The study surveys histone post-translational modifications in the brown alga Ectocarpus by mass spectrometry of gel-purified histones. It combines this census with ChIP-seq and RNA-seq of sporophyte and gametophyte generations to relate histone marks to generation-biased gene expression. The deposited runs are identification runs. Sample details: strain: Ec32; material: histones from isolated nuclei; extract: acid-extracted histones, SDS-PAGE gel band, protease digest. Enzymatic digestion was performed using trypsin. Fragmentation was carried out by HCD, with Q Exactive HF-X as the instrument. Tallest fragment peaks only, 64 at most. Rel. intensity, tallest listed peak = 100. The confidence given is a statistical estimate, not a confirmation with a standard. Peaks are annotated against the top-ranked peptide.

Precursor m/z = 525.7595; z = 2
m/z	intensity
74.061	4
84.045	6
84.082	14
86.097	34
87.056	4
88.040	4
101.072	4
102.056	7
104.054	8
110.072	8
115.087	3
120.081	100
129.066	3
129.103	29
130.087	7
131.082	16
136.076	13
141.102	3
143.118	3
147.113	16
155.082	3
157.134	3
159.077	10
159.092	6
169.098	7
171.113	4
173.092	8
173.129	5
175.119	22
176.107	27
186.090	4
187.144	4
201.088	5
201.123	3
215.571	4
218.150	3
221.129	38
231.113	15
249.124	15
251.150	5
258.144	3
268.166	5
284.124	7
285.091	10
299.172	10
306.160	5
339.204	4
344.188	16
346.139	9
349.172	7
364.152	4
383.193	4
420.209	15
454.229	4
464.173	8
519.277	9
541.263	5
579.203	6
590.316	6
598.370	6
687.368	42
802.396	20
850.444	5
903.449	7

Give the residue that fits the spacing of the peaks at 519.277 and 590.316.
gap=71.039; residue=alanine (A); residue mass=71.037

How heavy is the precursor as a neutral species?
By the relation M = (m/z − 1.00728) × 2, M is 1049.504 Da.

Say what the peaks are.
147.11,y_1
349.17,y_3
420.21,y_4
519.28,y_5
590.32,y_6
687.37,y_7
344.19,y_7^2
802.40,y_8
903.45,y_9
249.12,b_2
364.15,b_3
129.10,y_1-H2O
130.09,y_1-NH3
231.11,b_2-H2O
346.14,b_3-H2O
221.13,a_2
131.08,int(AS-CO)
141.10,int(PA-CO)
143.12,int(AV-CO)
159.08,int(AS)
169.10,int(PA)
171.11,int(AV)
258.14,int(VAS)
268.17,int(PAV)
284.12,int(DPA)
339.20,int(PAVA)
383.19,int(DPAV)
541.26,int(PAVASD)
74.06,imm(T)
84.08,imm(K-NH3)
88.04,imm(D)
120.08,imm(F)

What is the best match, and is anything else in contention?
FTDPAVASDK
Certainty: 99%

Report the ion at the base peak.
Identity of m/z 120.081: imm(F) - the immonium ion of phenylalanine.

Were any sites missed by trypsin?
None present.